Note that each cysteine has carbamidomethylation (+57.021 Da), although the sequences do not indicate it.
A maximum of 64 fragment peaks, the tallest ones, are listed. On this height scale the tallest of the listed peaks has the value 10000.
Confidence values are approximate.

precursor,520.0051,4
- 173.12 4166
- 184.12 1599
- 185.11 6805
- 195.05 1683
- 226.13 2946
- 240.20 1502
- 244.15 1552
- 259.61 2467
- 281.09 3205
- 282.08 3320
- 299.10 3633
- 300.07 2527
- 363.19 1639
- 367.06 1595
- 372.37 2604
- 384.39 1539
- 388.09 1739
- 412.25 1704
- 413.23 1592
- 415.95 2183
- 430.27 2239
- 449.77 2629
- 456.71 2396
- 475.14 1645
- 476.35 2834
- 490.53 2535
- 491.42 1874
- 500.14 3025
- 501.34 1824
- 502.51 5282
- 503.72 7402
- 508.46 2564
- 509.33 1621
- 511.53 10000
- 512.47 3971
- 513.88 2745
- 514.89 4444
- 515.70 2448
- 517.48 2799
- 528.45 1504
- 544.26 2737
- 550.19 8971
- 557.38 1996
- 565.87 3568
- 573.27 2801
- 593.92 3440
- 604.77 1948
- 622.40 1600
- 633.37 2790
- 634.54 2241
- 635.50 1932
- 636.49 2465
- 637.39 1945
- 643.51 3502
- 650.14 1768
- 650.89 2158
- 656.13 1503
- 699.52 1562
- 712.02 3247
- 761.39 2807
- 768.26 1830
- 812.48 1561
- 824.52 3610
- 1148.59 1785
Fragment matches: 185.11 [y1] | 259.61 [y4(2+)] | 633.37 [y5] | 761.39 [y6] | 449.77 [y7(2+)] | 1148.59 [y9] | 643.51 [y10(2+)] | 712.02 [y11(2+)] | 475.14 [y11(3+)] | 824.52 [y13(2+)] | 550.19 [y13(3+)] | 430.27 [b4] | 299.10 [b3-H2O] | 412.25 [b4-H2O]
Shortlist:
  QTSIPQHHSYHQDPVHR[+10.0083] - almost certain
Modified residues: a heavy SILAC label on R17
Bonds covered: 9 of 16
Protein match: Proline-rich protein 14 (PRR14, Q9BWN1)
Protein's organism: Homo sapiens
Order taken from the database: Q1-I4, P5-Q6, S9-Y10, P14-H16

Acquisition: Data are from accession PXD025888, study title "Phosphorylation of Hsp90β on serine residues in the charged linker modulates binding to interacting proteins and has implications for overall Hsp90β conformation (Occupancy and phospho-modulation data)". The sample was taken from Homo sapiens. Source instrument: Orbitrap Fusion. Low-resolution MS/MS; allow 0.5 m/z on fragment masses.